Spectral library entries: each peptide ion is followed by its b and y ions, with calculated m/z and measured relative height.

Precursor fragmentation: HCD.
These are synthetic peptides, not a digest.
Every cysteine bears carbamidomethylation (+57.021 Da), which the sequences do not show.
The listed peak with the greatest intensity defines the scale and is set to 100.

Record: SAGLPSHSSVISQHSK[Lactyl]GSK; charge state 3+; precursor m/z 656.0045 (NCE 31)
BEGIN PEAKS
* 147.11,6 [y1]
* 159.08,29 [b2]
* 216.10,92 [b3]
* 234.14,4 [y2]
* 291.17,8 [y3]
* 329.18,15 [b4]
* 358.19,4 [y6(2+)]
* 422.22,1 [y7(2+)]
* 426.23,1 [b5]
* 465.74,9 [y8(2+)]
* 491.28,7 [y4]
* 513.27,8 [b6]
* 518.77,1 [b11(2+)]
* 522.28,8 [y9(2+)]
* 571.81,1 [y10(2+)]
* 578.31,21 [y5]
* 615.33,2 [y11(2+)]
* 650.33,4 [b7]
* 658.84,5 [y12(2+)]
* 715.37,22 [y6]
* 727.37,13 [y13(2+)]
* 737.36,6 [b8]
* 738.37,1 [b15(2+)]
* 770.89,13 [y14(2+)]
* 819.42,100 [y15(2+)]
* 824.39,5 [b9]
* 838.42,2 [b16(2+)]
* 843.43,5 [y7]
* 875.96,1 [y16(2+)]
* 904.47,12 [y17(2+)]
* 910.45,1 [b18(2+)]
* 923.46,12 [b10]
* 930.46,15 [y8]
* 939.99,1 [y18(2+)]
* 1036.54,3 [b11]
* 1043.55,12 [y9]
* 1123.57,1 [b12]
* 1142.62,3 [y10]
* 1229.65,5 [y11]
* 1316.68,5 [y12]
* 1453.74,1 [y13]
* 1540.77,1 [y14]
END PEAKS

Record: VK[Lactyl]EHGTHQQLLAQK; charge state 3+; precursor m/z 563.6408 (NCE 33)
BEGIN PEAKS
* 147.11,58 [y1]
* 275.17,22 [y2]
* 300.19,36 [b2]
* 346.21,30 [y3]
* 429.23,12 [b3]
* 459.29,15 [y4]
* 483.28,10 [y8(2+)]
* 495.24,43 [b8(2+)]
* 559.27,97 [b9(2+)]
* 562.31,15 [y10(2+)]
* 566.29,13 [b4]
* 572.38,20 [y5]
* 615.81,100 [b10(2+)]
* 630.84,20 [y11(2+)]
* 672.36,33 [b11(2+)]
* 695.37,37 [y12(2+)]
* 700.44,14 [y6]
* 707.88,27 [b12(2+)]
* 724.36,16 [b6]
* 795.42,38 [y13(2+)]
* 861.42,19 [b7]
END PEAKS

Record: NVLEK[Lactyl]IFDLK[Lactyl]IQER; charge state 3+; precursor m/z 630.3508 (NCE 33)
BEGIN PEAKS
* 175.12,100 [y1]
* 214.12,14 [b2]
* 304.16,6 [y2]
* 327.20,19 [b3]
* 328.68,10 [b5(2+)]
* 432.22,23 [y3]
* 456.25,8 [b4]
* 545.30,44 [y4]
* 656.36,57 [b5]
* 745.42,30 [y5]
* 793.45,10 [b12(2+)]
* 858.50,10 [y6]
* 973.53,9 [y7]
* 1120.60,17 [y8]
END PEAKS

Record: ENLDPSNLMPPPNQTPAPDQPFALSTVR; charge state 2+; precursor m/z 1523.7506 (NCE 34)
BEGIN PEAKS
* 175.12,13 [y1]
* 375.24,12 [y3]
* 462.27,19 [y4]
* 575.35,11 [y5]
* 770.33,11 [b7]
* 883.42,28 [b8]
* 890.51,26 [y8]
* 968.50,99 [y18(2+)]
* 1014.46,16 [b9]
* 1017.03,100 [y19(2+)]
* 1018.57,77 [y9]
* 1230.65,43 [y11]
* 1398.74,91 [y13]
* 1499.79,20 [y14]
END PEAKS

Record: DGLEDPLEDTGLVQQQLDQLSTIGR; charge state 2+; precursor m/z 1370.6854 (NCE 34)
BEGIN PEAKS
* 173.06,4 [b2]
* 175.12,24 [y1]
* 232.14,100 [y2]
* 286.14,28 [b3]
* 345.22,25 [y3]
* 415.18,14 [b4]
* 446.27,46 [y4]
* 530.21,20 [b5]
* 533.30,99 [y5]
* 627.26,9 [b6]
* 646.39,37 [y6]
* 740.35,20 [b7]
* 774.45,92 [y7]
* 869.39,28 [b8]
* 889.47,63 [y8]
* 1002.56,43 [y9]
* 1085.46,4 [b10]
* 1130.62,53 [y10]
* 1142.48,12 [b11]
* 1255.57,10 [b12]
* 1258.68,51 [y11]
* 1354.64,7 [b13]
* 1386.73,100 [y12]
* 1485.80,74 [y13]
* 1598.89,17 [y14]
* 1655.91,44 [y15]
* 1756.96,26 [y16]
* 1871.98,24 [y17]
END PEAKS

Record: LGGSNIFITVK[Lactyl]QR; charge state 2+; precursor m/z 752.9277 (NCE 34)
BEGIN PEAKS
* 171.11,26 [b2]
* 175.12,100 [y1]
* 228.13,17 [b3]
* 315.17,48 [b4]
* 429.21,56 [b5]
* 542.29,18 [b6]
* 689.36,22 [b7]
* 802.45,32 [b8]
END PEAKS